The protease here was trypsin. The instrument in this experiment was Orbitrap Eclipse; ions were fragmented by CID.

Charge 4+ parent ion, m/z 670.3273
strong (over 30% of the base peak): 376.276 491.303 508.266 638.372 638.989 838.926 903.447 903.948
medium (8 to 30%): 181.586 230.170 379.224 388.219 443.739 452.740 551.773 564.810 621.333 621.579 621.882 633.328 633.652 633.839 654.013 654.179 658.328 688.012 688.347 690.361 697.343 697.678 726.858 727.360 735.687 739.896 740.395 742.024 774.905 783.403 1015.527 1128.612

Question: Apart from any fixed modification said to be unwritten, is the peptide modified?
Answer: Yes, as follows: a TMT 6/10/11-plex tag on the N-terminus, phosphorylation on S11 and a TMT 6/10/11-plex tag on K17.

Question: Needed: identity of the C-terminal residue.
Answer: Lysine (K).

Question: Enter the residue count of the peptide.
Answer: It contains 17 residues.

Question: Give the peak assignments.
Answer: {"y1": 376.276, "y2": 491.303, "y3": 638.372, "y4^2": 388.219, "y5^2": 452.740, "b4^2": 379.224, "b6": 1015.527, "b6^2": 508.266, "b7": 1128.612, "b7^2": 564.810, "b9^2": 690.361, "b10^2": 739.896, "y7-H3PO4^2": 551.773, "y9-H3PO4^2": 658.328, "y10-H3PO4^2": 726.858, "y11-H3PO4^2": 783.403, "b12-H3PO4^2": 838.926, "b13-H3PO4^2": 903.447, "tag ion": 230.170, "y10-H3PO4^2+i": 727.360, "b10^2+i": 740.395, "b13-H3PO4^2+i": 903.948}

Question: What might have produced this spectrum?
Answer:
* [TMT6plex]-RELEEEIHNVS[Phospho]EEHFDK[TMT6plex] [0.99]

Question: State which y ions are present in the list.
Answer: y1, y2, y3, y4 and y5.

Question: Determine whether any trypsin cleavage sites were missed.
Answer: Cleavage was missed after R1, for a total of 1.

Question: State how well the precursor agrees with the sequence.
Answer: That is an error of +0.4 ppm, since the calculated m/z is 670.3270.